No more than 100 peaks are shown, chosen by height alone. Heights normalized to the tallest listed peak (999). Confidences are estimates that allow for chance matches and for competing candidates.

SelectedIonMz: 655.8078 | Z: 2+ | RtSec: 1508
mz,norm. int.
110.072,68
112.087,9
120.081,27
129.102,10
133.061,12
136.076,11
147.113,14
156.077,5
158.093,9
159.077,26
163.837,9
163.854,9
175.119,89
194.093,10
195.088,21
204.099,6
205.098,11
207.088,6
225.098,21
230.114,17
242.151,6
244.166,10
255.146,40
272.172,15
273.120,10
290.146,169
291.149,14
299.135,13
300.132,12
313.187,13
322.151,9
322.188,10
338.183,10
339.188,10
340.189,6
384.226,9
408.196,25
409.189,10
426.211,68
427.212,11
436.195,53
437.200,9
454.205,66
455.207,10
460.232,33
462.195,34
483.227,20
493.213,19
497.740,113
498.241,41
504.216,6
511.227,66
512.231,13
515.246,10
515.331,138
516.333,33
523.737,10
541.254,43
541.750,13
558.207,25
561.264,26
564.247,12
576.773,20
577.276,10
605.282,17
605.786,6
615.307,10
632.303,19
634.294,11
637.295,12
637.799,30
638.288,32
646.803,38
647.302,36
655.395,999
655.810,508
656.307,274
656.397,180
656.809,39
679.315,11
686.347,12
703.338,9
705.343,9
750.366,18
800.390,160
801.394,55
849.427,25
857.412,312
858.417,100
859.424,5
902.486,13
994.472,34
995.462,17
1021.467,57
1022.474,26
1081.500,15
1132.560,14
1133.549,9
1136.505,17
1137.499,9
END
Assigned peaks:
  175.12 y1 +R
  290.15 y2 +D
  462.20 y4 +GD
  561.26 y5 +V
  632.30 y6 +A
  703.34 y7 +A
  800.39 y8 +P
  857.41 y9 +G
  994.47 y10 +H
  497.74 y10^2
  1081.50 y11 +S
  541.25 y11^2
  576.77 y12^2 +A
  605.28 y13^2 +G
  159.08 b2 +TG
  230.11 b3 +A
  454.21 b5 +SH
  511.23 b6 +G
  679.32 b8 +PA
  849.43 b10 +AV
  1021.47 b12 +GD
  1136.51 b13 +D
  158.09 y1-NH3
  273.12 y2-NH3
  299.14 b4-H2O
  436.20 b5-H2O
  493.21 b6-H2O
  426.21 a5
  646.80 precursor-H2O^2
  655.81 precursor^2
  195.09 HG internal
  207.09 SH-H2O internal
  225.10 SH internal
  242.15 AAV internal
  110.07 immonium H
  112.09 immonium R-NH3
  291.15 y2 13C
  427.21 a5 13C
  437.20 b5-H2O 13C
  455.21 b5 13C
  498.24 y10^2 13C
  512.23 b6 13C
  577.28 y12^2 13C
  605.79 y13^2 13C
  647.30 precursor-H2O^2 13C
  656.31 precursor^2 13C
  656.81 precursor^2 13C2
  801.39 y8 13C
  858.42 y9 13C
  859.42 y9 13C2
  1022.47 b12 13C
  1137.50 b13 13C
Top candidate: TGASHGPAAVGDDR, 0.99
PTMs: none; Explained intensity: 59%; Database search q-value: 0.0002; From protein: RAB11 family interacting protein 5 (RAB11FIP5, A0A8V0Z6Q7); Residues: 477-490; Protein's organism: Gallus gallus; Measured neutral mass: 1309.601 Da; Order not fixed by the main ion series: G11-D12

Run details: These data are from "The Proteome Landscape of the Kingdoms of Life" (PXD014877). The proteins had been digested by trypsin. Fragmentation by HCD; spectra measured on Q Exactive.